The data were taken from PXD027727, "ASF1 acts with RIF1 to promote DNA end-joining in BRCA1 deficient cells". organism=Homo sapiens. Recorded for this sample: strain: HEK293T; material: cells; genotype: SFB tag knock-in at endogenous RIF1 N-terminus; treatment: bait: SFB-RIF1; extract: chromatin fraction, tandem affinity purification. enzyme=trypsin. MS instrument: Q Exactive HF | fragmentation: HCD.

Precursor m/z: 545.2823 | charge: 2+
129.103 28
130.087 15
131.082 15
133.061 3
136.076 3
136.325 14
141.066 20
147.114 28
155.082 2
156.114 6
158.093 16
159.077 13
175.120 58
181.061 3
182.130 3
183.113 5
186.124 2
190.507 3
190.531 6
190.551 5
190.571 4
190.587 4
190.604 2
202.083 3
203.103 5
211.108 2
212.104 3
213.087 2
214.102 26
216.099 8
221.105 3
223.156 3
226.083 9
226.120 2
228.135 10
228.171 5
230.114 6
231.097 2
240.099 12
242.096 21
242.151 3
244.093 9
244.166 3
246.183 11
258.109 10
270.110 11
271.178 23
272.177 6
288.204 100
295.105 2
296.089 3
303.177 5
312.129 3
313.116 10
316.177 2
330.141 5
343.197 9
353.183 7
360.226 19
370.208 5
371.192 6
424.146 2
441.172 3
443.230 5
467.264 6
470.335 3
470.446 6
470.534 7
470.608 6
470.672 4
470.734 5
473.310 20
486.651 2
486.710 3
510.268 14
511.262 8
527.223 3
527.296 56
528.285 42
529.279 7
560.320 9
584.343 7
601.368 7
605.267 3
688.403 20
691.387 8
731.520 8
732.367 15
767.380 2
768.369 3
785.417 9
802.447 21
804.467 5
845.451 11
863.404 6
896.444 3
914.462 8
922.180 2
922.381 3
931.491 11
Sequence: GTENSQLNVK
Certainty: very high
Share of listed intensity explained: 29%; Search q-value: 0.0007; Precursor neutral mass: 1088.550 Da; Peptide ends: one end was not made by the enzyme; Residues whose order the peaks leave open: G1-T2
Matched peaks:
147.114,y1
129.103,y1-H2O
802.447,y7
473.310,y4
688.403,y6
141.066,b2-H2O
360.226,y3
131.082,a2
130.087,y1-NH3
159.077,b2
246.183,y2
931.491,y8
270.110,b3-H2O
343.197,y3-NH3
785.417,y7-NH3
914.462,y8-NH3
601.368,y5
584.343,y5-NH3
443.230,int(NSQL)
330.141,int(NSQ)
228.171,y2-H2O